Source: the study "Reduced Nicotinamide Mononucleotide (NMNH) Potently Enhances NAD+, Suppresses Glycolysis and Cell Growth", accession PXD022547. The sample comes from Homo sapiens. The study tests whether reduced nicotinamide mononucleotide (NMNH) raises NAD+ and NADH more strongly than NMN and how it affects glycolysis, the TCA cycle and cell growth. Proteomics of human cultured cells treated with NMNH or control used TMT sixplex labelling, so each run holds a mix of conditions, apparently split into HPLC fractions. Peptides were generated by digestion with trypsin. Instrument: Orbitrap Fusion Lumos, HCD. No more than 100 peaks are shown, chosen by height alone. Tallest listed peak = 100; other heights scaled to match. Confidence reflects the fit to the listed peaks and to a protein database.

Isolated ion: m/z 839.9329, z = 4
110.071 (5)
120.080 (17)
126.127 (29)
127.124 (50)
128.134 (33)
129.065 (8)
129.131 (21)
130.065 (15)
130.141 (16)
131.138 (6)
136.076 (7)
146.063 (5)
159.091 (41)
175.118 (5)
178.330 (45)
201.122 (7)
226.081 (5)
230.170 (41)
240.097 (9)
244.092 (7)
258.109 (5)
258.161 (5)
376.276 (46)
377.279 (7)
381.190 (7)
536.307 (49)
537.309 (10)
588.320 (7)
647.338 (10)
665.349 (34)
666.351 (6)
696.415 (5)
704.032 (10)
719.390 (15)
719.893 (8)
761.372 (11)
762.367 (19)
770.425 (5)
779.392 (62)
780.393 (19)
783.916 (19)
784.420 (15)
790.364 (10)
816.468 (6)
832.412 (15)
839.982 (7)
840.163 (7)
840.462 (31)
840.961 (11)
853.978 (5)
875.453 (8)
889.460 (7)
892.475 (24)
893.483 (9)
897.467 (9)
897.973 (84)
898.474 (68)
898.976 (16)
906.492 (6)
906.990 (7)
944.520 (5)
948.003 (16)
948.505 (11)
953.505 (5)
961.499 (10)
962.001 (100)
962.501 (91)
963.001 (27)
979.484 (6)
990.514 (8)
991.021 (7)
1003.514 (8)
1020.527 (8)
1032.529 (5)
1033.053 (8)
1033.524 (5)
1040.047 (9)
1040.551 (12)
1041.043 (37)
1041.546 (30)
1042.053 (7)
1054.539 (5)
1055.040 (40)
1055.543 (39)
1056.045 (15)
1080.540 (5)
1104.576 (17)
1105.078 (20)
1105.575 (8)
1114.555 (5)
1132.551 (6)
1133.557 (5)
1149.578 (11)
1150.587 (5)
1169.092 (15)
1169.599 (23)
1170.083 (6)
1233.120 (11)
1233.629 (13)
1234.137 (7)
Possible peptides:
* [Acetyl]-MDDK[TMT6plex]AFTK[TMT6plex]ELDQWVEQLNEC[Carbamidomethyl]K[TMT6plex] (high)
Formula: C139[13C]12H237N32[15N]3O46S2; Calculated mass: 3355.7037 Da; Precursor error: -0.4 ppm; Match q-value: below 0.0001; Protein match: Serine/threonine-protein phosphatase 2A catalytic subunit beta isoform (PPP2CB, P62714)
Ion assignments: 120.080: immonium F, 126.127: tag reporter, 127.124: tag reporter, 128.134: tag reporter, 129.131: tag reporter, 130.141: tag reporter, 131.138: tag reporter, 146.063: a1, 159.091: immonium W, 230.170: tag ion, 240.097: internal EQ-H2O, 244.092: internal DQ, 258.109: internal EQ, 376.276: y1, 377.279: y1 isotope, 381.190: b4++, 536.307: y2, 537.309: y2 isotope, 588.320: internal DDK[TMT6plex], 647.338: y3-H2O, 665.349: y3, 666.351: y3 isotope, 719.390: b8++, 719.893: b8++ isotope, 761.372: b4, 762.367: y4-NH3, 779.392: y4, 780.393: y4 isotope, 783.916: b9++, 784.420: b9++ isotope, 832.412: b5, 875.453: y5-NH3, 889.460: b11-NH3++, 892.475: y5, 893.483: y5 isotope, 897.973: b11++, 898.474: b11++ isotope, 898.976: b11++ 2nd isotope, 962.001: b12++, 962.501: b12++ isotope, 963.001: b12++ 2nd isotope, 979.484: b6, 1003.514: y6-NH3, 1020.527: y6, 1055.040: b13++, 1055.543: b13++ isotope, 1056.045: b13++ 2nd isotope, 1104.576: b14++, 1105.078: b14++ isotope, 1105.575: b14++ 2nd isotope, 1132.551: y7-NH3, 1133.557: y7-NH3 isotope, 1149.578: y7, 1150.587: y7 isotope, 1169.092: b15++, 1169.599: b15++ isotope, 1233.120: b16++, 1233.629: b16++ isotope, 1234.137: b16++ 2nd isotope